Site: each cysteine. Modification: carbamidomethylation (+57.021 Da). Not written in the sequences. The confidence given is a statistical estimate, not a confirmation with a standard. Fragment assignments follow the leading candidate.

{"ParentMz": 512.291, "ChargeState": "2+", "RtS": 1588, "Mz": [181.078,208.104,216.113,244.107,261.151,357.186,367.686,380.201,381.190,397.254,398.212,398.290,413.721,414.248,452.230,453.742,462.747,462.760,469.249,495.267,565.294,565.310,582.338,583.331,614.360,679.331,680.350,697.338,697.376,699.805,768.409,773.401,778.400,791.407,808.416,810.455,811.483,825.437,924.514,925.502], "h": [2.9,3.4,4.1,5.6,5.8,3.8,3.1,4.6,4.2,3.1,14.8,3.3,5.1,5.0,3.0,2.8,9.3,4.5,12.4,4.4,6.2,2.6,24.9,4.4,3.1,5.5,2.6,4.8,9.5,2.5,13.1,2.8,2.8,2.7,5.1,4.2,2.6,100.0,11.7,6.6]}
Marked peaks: 216.113 (internal GW-CO), 244.107 (internal GW), 261.151 (y2), 380.201 (y3-H2O), 381.190 (y3-NH3), 398.212 (y3), 452.230 (y4-NH3), 462.760 (y8++), 469.249 (y4), 565.310 (y5-NH3), 582.338 (y5), 768.409 (y6), 808.416 (y7-NH3), 825.437 (y7), 924.514 (y8)
Suggested sequence: VVGWIAHNK
Conf.: confident
Other candidates: none close
Modified residues: none
Bond coverage: 7 of 8
Protein: Methionine aminopeptidase (NEF87_004454, A0ABY6I018)
Residues whose order the peaks leave open: N8-K9

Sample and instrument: This one is from Candidatus Lokiarchaeum ossiferum. Digestion was done with trypsin. MS used: timsTOF HT.